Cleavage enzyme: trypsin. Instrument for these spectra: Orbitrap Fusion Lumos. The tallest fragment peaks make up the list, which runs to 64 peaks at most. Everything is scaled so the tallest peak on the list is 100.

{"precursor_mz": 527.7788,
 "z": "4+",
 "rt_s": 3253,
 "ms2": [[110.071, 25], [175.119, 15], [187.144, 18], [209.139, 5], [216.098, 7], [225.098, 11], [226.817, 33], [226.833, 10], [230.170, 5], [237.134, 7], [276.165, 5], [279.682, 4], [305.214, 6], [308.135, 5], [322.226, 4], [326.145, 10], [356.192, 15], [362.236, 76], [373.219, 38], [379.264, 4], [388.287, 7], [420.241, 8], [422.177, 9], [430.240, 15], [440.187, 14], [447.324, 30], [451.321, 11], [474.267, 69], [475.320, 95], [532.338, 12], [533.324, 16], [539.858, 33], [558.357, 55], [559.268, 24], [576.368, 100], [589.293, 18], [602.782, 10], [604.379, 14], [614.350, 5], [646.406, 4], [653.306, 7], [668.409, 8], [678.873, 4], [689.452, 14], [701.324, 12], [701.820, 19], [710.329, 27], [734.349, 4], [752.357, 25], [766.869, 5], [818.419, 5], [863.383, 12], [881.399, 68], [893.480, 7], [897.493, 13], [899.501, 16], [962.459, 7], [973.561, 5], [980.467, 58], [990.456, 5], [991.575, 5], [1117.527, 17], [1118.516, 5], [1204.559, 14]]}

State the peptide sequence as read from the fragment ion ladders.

With m/z 527.7788 and charge 4+, the precursor has a neutral mass of 2107.086 Da.

y ions in order from the C-terminus, measured from water plus a proton (19.018):
y1 175.119: +156.101 = R
y2 276.165: +101.046 = T
y3 373.219: +97.054 = P
y4 474.267: +101.048 = T
y5 589.293: +115.026 = D
y6 752.357: +163.064 = Y
y7 881.399: +129.042 = E
y8 980.467: +99.068 = V
y9 1117.527: +137.060 = H
y10 1204.559: +87.032 = S
The whole peptide (MH+) lies 903.53 above the last y ion, matching a gap of unknown composition

b series read N-terminus first; origin at a proton (1.007):
b1 362.236: +361.229 = G with the terminal +304.21
b2 475.320: +113.084 = L/I
b3 576.368: +101.048 = T
b4 689.452: +113.084 = L/I
b 991.575: +302.123 = a gap of unknown composition

Joining the ladders at b 689.452 and y 1204.559: 215.09 = possibly N + T, or Q + S

Sequence with mass gaps: [+304.2071]-GLTL[215.09]SHVEYDTPTR. L is written for L/I.

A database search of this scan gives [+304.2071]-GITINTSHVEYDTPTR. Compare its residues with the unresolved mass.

215.09 Da is NT, whose residues add up to 215.091.
Calculated mass 2107.087 Da; observed 2107.086 Da.

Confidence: 99%
Matched peaks:
- 175.119: y1
- 276.165: y2
- 373.219: y3
- 474.267: y4
- 589.293: y5
- 752.357: y6
- 881.399: y7
- 980.467: y8
- 1117.527: y9
- 559.268: y9^2
- 1204.559: y10
- 602.782: y10^2
- 653.306: y11^2
- 710.329: y12^2
- 766.869: y13^2
- 362.236: b1
- 475.320: b2
- 576.368: b3
- 689.452: b4
- 991.575: b7
- 614.350: b9^2
- 678.873: b10^2
- 356.192: y3-NH3
- 734.349: y6-H2O
- 863.383: y7-H2O
- 962.459: y8-H2O
- 701.324: y12-H2O^2
- 701.820: y12-NH3^2
- 558.357: b3-H2O
- 973.561: b7-H2O
- 447.324: a2
- 209.139: int. HV-CO
- 216.098: int. NT
- 225.098: int. SH
- 237.134: int. HV
- 308.135: int. TSH-H2O
- 326.145: int. TSH
- 440.187: int. NTSH
- 110.071: imm(H)
- 305.214: whole tag